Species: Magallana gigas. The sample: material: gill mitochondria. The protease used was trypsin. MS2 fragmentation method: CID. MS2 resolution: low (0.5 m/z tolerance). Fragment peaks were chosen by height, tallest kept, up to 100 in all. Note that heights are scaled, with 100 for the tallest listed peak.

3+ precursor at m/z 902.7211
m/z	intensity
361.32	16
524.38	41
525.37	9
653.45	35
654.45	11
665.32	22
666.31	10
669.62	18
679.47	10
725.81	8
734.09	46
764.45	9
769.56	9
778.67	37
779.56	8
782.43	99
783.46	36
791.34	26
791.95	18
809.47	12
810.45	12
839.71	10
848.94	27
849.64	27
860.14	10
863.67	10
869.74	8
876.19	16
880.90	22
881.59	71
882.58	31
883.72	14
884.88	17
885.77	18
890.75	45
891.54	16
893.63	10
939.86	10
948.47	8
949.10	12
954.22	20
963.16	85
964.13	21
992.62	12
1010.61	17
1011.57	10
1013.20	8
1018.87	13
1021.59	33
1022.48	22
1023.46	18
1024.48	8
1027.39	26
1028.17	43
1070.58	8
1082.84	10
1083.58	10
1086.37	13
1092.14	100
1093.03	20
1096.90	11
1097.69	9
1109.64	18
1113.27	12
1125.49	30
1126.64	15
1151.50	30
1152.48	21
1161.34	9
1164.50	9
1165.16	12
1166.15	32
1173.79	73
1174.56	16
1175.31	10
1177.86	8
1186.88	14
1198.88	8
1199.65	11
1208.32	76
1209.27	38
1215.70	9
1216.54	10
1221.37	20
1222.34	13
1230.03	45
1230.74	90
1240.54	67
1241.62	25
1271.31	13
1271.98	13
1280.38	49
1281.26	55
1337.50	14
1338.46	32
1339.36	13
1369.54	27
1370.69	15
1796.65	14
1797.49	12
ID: KYPM(+15.99)EPMEEWEDDEVEEYITK
Reliability: fairly confident, 95%
Calculated mass: 2705.1401 Da
Mass error: +0.5 ppm
Backbone bonds with an ion: 14 of 20
Observed mass: 2705.141 Da
Stretches of unproven order: K1-Y2, P3-E5, P6-E9
Explained peaks:
1092.14 b17 2+
782.43 y6
963.16 b15 2+
1208.32 y19 2+
1173.79 b18 2+
881.59 y7
1240.54 y10
1280.38 b20 2+
734.09 b11 2+
1230.03 b19 2+
524.38 y4
778.67 y12 2+
783.46 y6 isotope
653.45 y5
1021.59 y16 2+
882.58 y7 isotope
1151.50 b9
1125.49 y9
848.94 b13 2+
1369.54 y11
791.34 b12 2+
1027.39 b16 2+
1241.62 y10 isotope
665.32 b5
1152.48 b9 isotope
669.62 b10 2+
1010.61 y8
361.32 y3
1370.69 y11 isotope
1126.64 y9 isotope
1337.50 b10
654.45 y5 isotope
666.31 b5 isotope
1011.57 y8 isotope
769.56 y12-H2O 2+
764.45 y6-H2O
1164.50 b18-H2O 2+
525.37 y4 isotope